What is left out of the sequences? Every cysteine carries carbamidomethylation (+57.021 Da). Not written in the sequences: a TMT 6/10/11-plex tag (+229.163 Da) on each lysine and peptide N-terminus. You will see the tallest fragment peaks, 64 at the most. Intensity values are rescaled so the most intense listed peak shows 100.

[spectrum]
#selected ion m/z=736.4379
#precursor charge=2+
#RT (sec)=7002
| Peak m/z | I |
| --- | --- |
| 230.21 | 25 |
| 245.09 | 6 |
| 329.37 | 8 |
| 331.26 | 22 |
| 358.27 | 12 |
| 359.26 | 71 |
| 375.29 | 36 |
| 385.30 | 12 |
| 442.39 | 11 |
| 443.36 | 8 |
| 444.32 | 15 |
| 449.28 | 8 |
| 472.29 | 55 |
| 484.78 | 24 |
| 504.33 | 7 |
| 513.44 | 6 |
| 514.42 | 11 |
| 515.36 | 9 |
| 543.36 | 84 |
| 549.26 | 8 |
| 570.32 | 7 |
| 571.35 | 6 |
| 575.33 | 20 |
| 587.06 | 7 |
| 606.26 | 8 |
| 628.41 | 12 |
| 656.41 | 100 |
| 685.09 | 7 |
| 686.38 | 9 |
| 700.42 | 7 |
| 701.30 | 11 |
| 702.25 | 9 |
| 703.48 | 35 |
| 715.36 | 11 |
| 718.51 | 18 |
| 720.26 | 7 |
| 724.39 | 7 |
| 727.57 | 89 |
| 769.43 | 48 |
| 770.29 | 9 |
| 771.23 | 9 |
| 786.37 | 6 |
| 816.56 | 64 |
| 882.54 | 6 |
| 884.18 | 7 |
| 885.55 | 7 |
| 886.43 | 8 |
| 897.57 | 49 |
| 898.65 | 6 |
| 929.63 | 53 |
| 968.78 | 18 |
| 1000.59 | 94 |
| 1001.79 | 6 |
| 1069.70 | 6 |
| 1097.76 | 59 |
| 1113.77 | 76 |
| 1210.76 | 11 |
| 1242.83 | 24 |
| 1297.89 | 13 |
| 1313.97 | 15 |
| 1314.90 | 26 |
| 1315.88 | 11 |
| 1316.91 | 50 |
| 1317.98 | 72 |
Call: EIAILQAELSR
P(correct): 0.99
Modifications: only the fixed ones
Formula: C62[13C]4H115N16[15N]O20
Monoisotopic mass: 1470.8609 Da
Mass error: +0.2 ppm
Intensity explained: 69%
Cleavages seen: 10 of 10
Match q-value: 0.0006
Protein match: Ribosome production factor 1 (PAPYR_6219, A0ABQ8UI52)
Taxon: Paratrimastix pyriformis
Specificity: one end was not made by the enzyme
Residues the ladder does not order: none
Identified fragments: 245.09 is y(2)-NH3, 331.26 is a(1), 358.27 is y(3)-NH3, 359.26 is b(1), 375.29 is y(3), 444.32 is a(2), 472.29 is b(2), 504.33 is y(4), 543.36 is b(3), 575.33 is y(5), 628.41 is a(4), 656.41 is b(4), 686.38 is y(6)-NH3, 703.48 is y(6), 727.57 is precursor-H2O++, 769.43 is b(5), 770.29 is b(5) isotope, 816.56 is y(7), 897.57 is b(6), 898.65 is b(6) isotope, 929.63 is y(8), 968.78 is b(7), 1000.59 is y(9), 1001.79 is y(9) isotope, 1069.70 is a(8), 1097.76 is b(8), 1113.77 is y(10), 1210.76 is b(9), 1297.89 is b(10)

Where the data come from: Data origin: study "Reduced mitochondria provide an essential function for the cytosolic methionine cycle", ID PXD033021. Organism: Paratrimastix pyriformis. Conditions of this sample: material: cells; tmt channels: differential centrifugation subcellular fractions (LOPIT). Enzymatic digestion was performed using trypsin. Run on Orbitrap Fusion, fragmented with CID. The fragment scans are low resolution (about ±0.5 m/z).